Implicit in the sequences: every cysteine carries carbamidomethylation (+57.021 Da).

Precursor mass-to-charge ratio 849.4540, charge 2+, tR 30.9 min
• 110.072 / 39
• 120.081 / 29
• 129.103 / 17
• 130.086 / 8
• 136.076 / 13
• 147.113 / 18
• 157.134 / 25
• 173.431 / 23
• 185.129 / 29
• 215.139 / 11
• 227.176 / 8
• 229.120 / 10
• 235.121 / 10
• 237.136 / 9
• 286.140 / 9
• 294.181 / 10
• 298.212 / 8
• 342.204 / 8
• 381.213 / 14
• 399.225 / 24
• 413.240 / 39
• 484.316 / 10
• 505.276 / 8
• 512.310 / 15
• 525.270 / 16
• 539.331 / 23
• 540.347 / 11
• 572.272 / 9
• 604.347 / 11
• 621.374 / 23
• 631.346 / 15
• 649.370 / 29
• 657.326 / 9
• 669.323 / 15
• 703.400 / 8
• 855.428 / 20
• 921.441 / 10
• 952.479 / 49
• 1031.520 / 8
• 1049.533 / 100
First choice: ALIDVHPPPTFESFK
Reliability: 99%
Error: +6.5 ppm
Share of listed intensity explained: 78%
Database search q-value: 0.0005
Precursor neutral mass: 1696.893 Da
Specificity: one end was not made by the enzyme
Fragment assignments: 147.113 y1; 294.181 y2; 381.213 y3; 657.326 y5; 855.428 y7; 952.479 y8; 1049.533 y9; 525.270 y9^2; 185.129 b2; 298.212 b3; 413.240 b4; 512.310 b5; 649.370 b6; 129.103 y1-18; 130.086 y1-17; 1031.520 y9-18; 157.134 a2; 484.316 a5; 621.374 a6; 227.176 int(LI); 229.120 int(ID); 235.121 int(HP); 237.136 int(VH); 342.204 int(LID); 572.272 int(PPTFE); 669.323 int(PPPTFE); 110.072 immonium H; 120.081 immonium F

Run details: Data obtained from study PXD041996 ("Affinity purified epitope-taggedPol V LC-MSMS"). Sample origin: Arabidopsis thaliana. Sample conditions: strain: T87 cell line; material: cultured cells; genotype: stably expressing 3xFLAG-10xHis-NRPE1 and GFP; extract: anti-FLAG affinity purified Pol V complex; medium: JPL3 medium. Proteolysis was carried out with trypsin. Acquisition details: instrument Q Exactive, fragmentation HCD.